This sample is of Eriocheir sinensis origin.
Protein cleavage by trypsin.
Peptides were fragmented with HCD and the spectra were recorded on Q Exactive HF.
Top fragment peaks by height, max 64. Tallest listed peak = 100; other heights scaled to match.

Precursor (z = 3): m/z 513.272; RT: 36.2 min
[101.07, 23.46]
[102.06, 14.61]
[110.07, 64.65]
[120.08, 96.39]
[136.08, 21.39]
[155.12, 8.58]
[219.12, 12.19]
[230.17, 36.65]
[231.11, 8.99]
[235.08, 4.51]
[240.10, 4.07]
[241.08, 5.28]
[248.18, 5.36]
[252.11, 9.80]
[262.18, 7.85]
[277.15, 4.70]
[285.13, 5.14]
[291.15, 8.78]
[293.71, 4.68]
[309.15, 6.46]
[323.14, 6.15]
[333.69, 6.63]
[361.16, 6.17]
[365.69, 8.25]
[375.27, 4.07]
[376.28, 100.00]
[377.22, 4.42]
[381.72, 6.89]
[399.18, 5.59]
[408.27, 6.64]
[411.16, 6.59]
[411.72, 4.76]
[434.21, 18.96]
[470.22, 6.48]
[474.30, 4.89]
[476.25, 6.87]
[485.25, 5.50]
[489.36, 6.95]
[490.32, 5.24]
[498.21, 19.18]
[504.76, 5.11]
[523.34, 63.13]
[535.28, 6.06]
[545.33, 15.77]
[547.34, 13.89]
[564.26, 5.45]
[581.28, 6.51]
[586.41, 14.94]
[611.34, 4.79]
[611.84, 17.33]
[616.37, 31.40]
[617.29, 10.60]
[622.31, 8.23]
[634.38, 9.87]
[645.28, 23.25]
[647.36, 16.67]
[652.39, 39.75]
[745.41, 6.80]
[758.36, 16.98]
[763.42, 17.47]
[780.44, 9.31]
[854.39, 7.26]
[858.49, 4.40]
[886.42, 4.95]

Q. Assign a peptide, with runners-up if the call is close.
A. M(ox)VNHFLQEFK(tmt)
Posterior probability: 95%
Could also be: none found

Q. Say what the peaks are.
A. 376.28 is y1 | 120.08 is immonium F | 110.07 is immonium H | 523.34 is y2 | 652.39 is y3 | 230.17 is cleaved tag | 101.07 is immonium Q | 645.28 is b5 | 498.21 is b4 | 434.21 is b4-CH4SO | 763.42 is y4-NH3 | 758.36 is b6 | 102.06 is immonium E | 219.12 is a2 | 617.29 is a5 | 634.38 is y3-H2O | 252.11 is int(NH) | 780.44 is y4 | 262.18 is y2^2+ | 381.72 is y4-H2O^2+ | 581.28 is b5-CH4SO | 470.22 is a4 | 323.14 is b5^2+ | 399.18 is int(NHF) | 285.13 is int(HF) | 886.42 is b7

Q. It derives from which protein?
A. Heat shock 70 kDa protein cognate 4 (HSP70, B5AMI7), residues 237 to 246.